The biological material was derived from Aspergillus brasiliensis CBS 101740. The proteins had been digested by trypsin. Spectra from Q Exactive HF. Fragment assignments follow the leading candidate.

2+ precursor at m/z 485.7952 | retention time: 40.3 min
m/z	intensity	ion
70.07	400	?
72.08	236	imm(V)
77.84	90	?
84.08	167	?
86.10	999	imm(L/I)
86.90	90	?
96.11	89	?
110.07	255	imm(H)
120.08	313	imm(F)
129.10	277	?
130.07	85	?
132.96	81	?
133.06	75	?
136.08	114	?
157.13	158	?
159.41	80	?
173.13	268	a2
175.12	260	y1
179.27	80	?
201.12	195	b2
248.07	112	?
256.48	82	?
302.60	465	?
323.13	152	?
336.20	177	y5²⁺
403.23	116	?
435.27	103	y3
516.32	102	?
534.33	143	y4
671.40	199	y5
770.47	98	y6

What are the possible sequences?
SLVHVFLR
How sure: near certain, 99%
Not ruled out: none found

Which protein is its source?
Actin-related protein 5 (ASPBRDRAFT_165645, A0A1L9UZQ8), residues 594 to 601.

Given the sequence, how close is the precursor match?
By calculation the m/z is 485.7953, which means an error of -0.1 ppm.

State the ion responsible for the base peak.
The peak at m/z 86.10 belongs to imm(L/I), i.e. the immonium ion of leucine or isoleucine.